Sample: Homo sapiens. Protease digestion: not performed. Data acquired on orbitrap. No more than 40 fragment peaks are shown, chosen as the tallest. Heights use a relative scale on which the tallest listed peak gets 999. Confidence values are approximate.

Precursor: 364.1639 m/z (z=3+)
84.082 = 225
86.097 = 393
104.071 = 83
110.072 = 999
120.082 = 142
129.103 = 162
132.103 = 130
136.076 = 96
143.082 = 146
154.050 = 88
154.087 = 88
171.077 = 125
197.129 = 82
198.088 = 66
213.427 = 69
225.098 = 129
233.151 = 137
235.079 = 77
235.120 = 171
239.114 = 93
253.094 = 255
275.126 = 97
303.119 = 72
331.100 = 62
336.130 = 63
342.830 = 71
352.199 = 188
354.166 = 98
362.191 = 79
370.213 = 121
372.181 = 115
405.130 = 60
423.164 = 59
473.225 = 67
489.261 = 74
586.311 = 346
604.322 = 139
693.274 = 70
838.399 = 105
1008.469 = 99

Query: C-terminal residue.
L/I (leucine or isoleucine).

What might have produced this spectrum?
{"SM[Oxidation]DHPHHTL": 0.99}

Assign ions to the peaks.
imm(L/I) (86.097), imm(H) (110.072), y1 (132.103), b2-64 (171.077), internal DH-28 (225.098), y2 (233.151), b2 (235.079), internal HP (235.120), internal HT (239.114), internal DH (253.094), internal HH (275.126), prec-64(3+) (342.830), y3-18 (352.199), y6-18(2+) (362.191), y3 (370.213), internal HPH (372.181), b4-64 (423.164), internal PHHT (473.225), y4-18 (489.261), y5-18 (586.311), y5 (604.322), y7-18 (838.399)

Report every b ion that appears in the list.
b2.

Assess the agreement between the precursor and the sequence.
We calculate m/z 364.1627, so the error is +3.4 ppm.

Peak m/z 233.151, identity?
At m/z 233.151 the ion is y2, which denotes the last 2 residues (TL), charge 1+.

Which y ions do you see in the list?
y1, y2, y3 and y5.